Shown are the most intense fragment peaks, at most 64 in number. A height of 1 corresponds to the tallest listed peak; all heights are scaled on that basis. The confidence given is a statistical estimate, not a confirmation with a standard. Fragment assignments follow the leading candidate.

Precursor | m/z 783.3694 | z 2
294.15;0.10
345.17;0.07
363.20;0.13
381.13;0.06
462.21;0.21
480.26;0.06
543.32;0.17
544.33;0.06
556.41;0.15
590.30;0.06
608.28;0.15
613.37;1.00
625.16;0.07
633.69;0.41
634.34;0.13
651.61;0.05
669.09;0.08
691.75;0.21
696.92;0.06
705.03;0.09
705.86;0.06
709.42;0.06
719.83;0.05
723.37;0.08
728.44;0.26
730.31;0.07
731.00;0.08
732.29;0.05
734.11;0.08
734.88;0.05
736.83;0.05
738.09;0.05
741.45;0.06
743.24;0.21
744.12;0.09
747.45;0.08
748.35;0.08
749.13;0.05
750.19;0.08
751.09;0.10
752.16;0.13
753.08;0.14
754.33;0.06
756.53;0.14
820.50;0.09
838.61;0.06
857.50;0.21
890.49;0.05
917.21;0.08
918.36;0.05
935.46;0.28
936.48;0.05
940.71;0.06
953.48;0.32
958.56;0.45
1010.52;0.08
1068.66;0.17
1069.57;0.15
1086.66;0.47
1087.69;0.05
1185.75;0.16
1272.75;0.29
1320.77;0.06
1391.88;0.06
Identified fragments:
y3 +VAR 345.17
y6 +PGG 556.41
y7 +G 613.37
y8 +D 728.44
y9 +E 857.50
y10 +T 958.56
y11 +Q 1086.66
y12 +V 1185.75
y13 +S 1272.75
b2 +[Formyl]-HQ 294.15
b3 +S 381.13
b4 +V 480.26
b5 +Q 608.28
b6 +T 709.42
b7 +E 838.61
b8 +D 953.48
b9 +G 1010.52
b13 1320.77
b14 +A 1391.88
y11-H2O 1068.66
b3-H2O 363.20
b4-H2O 462.21
b5-H2O 590.30
b7-H2O 820.50
b8-H2O 935.46
y11 M+1 1087.69
Hits:
1. [Formyl]-HQSVQTEDGPGGVAR, 85%
Formula: C63H100N22O25; Monoisotopic mass: 1564.7230 Da; Precursor error: +0.8 ppm; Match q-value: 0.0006; Order taken from the database: H1-Q2, P10-G12

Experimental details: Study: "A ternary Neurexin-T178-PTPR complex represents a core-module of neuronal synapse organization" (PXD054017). Species in the dataset: Mus musculus and Rattus norvegicus. Sample details: material: brain membrane fraction; treatment: affinity purification with anti-RTN4R; method: Orbitrap Elite, CID top10. The peptides result from digestion with trypsin. MS2 resolution: low (0.5 m/z tolerance).